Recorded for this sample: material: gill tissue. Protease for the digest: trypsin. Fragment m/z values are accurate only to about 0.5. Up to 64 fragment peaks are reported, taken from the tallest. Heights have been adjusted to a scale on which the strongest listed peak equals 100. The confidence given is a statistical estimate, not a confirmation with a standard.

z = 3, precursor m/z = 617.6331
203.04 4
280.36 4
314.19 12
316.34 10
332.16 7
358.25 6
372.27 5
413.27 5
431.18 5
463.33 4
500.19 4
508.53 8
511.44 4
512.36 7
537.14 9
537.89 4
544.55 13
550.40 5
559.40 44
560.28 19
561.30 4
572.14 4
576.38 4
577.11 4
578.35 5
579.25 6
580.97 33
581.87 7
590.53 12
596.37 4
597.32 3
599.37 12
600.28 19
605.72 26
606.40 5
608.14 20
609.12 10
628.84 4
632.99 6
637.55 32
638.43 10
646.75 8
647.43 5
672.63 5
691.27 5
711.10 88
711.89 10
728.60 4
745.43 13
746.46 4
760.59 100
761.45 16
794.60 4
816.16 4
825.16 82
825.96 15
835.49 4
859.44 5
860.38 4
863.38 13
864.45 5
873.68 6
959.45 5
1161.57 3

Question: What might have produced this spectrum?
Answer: DSEVM(+15.99)LSTHYLPSEVK - very strong

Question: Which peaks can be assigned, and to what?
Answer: 203.04 [b2+]; 314.19 [b3-H2O+]; 332.16 [b3+]; 431.18 [b4+]; 537.14 [y9++]; 559.40 [y5+]; 560.28 [y5+ isotope]; 578.35 [b5+]; 580.97 [y10++]; 590.53 [b10++]; 637.55 [y11++]; 646.75 [b11++]; 691.27 [b6+]; 711.10 [y12++]; 760.59 [y13++]; 825.16 [y14++]; 835.49 [y7+]

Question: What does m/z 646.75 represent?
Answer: Assignment for m/z 646.75: b11++, i.e. the first 11 residues (DSEVMLSTHYL), charge 2+.